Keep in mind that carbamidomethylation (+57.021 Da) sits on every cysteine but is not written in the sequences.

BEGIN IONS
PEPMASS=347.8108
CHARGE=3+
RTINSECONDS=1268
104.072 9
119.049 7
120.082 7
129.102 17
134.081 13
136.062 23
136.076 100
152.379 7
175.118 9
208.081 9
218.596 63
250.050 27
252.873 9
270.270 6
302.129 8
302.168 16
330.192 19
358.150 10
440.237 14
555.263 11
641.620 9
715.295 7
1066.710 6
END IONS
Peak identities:
175.118	y1
440.237	y3
555.263	y4
715.295	y5
358.150	y5²⁺
136.076	imm. Y
Ranking: {"YYCDHQR": 0.98}
Mods: only the fixed ones
Elemental formula: C44H60N14O14S
Share of listed intensity explained: 37%
Bonds covered: 4 of 6
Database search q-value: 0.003
Protein: R3H domain-containing protein 1 (R3HDM1, Q15032)
Protein's organism: Homo sapiens
Order taken from the database: H5-Q6

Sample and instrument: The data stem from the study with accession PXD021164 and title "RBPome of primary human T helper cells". Sample organism: Homo sapiens. Sample conditions: material: CD4+ T helper cells (TH0 culture); treatment: UV crosslinking; extract: oligo-dT RNA interactome capture eluate, RNase treated. Protease for the digest: trypsin. The measurements used Q Exactive HF as the mass spectrometer and HCD for fragmentation.